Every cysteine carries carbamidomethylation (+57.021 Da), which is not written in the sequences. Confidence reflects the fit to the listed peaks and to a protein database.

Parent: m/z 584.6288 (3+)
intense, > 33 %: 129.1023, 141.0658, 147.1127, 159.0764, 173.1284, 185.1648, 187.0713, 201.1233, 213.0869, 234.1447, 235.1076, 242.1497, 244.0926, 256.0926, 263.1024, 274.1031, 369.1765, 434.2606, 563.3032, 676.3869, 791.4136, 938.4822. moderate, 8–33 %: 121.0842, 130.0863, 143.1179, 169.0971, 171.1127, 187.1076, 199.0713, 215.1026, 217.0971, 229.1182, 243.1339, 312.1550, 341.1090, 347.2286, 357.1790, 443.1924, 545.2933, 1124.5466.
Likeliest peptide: GESLLQDAFDIESLSK (99%)
Elemental formula: C76H122N18O29
Precursor mass error: +1.2 ppm
Protein: Aspartate-semialdehyde dehydrogenase (asd, B6EIH6)
Neutral mass: 1750.865 Da
What each peak is: 129.1023 [y1-H2O] | 130.0863 [y1-NH3] | 147.1127 [y1] | 159.0764 [a2] | 173.1284 [int. SL-CO] | 187.0713 [b2] | 201.1233 [int. SL] | 229.1182 [int. DI] | 234.1447 [y2] | 235.1076 [int. FD-CO] | 242.1497 [int. LQ] | 243.1339 [int. IE] | 244.0926 [int. QD] | 256.0926 [b3-H2O] | 263.1024 [int. FD] | 274.1031 [b3] | 347.2286 [y3] | 357.1790 [int. LQD] | 369.1765 [b4-H2O] | 434.2606 [y4] | 545.2933 [y5-H2O] | 563.3032 [y5] | 676.3869 [y6] | 791.4136 [y7] | 938.4822 [y8] | 1124.5466 [y10]

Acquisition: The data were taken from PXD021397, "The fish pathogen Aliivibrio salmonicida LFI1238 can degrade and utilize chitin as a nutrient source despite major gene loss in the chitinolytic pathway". The origin of the sample is Aliivibrio salmonicida LFI1238. Recorded for this sample: strain: LFI1238; medium: minimal medium with 1% beta-chitin as sole carbon source; time: mid-exponential phase. Enzymatic digestion was performed using trypsin. Precursors were fragmented using HCD; instrument: Q Exactive.